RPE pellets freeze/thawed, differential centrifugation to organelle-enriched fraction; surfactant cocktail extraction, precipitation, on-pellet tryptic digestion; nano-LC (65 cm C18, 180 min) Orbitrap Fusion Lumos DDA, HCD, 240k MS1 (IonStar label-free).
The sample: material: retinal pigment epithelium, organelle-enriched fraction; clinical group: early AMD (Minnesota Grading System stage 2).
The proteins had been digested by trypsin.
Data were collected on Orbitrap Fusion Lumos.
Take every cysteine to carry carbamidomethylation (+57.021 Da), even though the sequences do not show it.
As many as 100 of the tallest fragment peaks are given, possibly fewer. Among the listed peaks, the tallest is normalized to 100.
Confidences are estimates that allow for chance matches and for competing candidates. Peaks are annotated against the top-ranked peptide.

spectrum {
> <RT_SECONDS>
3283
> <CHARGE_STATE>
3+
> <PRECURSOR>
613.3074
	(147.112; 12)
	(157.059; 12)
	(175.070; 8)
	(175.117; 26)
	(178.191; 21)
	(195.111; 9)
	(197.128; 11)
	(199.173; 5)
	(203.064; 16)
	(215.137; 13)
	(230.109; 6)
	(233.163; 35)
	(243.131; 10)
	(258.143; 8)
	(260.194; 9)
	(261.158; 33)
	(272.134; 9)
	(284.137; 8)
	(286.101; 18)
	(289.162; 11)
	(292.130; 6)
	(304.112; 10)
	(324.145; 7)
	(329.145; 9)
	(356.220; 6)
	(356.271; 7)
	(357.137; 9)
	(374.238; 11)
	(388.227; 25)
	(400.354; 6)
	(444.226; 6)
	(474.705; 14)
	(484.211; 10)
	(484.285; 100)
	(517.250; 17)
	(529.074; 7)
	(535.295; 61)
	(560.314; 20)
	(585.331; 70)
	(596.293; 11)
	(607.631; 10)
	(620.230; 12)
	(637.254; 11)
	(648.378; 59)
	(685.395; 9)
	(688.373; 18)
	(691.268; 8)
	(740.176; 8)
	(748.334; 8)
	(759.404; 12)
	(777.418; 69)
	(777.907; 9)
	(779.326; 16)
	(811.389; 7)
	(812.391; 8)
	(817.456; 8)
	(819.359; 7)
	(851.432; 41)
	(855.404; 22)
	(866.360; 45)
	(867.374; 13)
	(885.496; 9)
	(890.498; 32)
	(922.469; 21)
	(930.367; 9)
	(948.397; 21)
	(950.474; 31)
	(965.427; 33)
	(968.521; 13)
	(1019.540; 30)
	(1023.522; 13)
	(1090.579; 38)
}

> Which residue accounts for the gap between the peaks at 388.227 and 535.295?
Delta = 147.068; match: phenylalanine (F) (residue mass 147.068).

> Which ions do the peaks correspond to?
777.418 is y6, 535.295 is y4, 648.378 is y5, 1090.579 is y9, 890.498 is y7, 1019.540 is y8, 175.117 is y1, 388.227 is y3, 855.404 is y14^2+, 948.397 is b8, 474.705 is b8^2+, 620.230 is b5, 759.404 is y6-H2O, 289.162 is y2, 607.631 is p-NH3^3+, 272.134 is y2-NH3, 819.359 is b7

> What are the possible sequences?
KSDECKAEIELFVNR
Confidence: secure
Another precursor seems to contribute: SDTAYQWNLK (2+), giving 147.112 is y1, 203.064 is b2, 260.194 is y2, 304.112 is b3, 374.238 is y3, 560.314 is y4, 688.373 is y5, 851.432 is y6, 922.469 is y7, 1023.522 is y8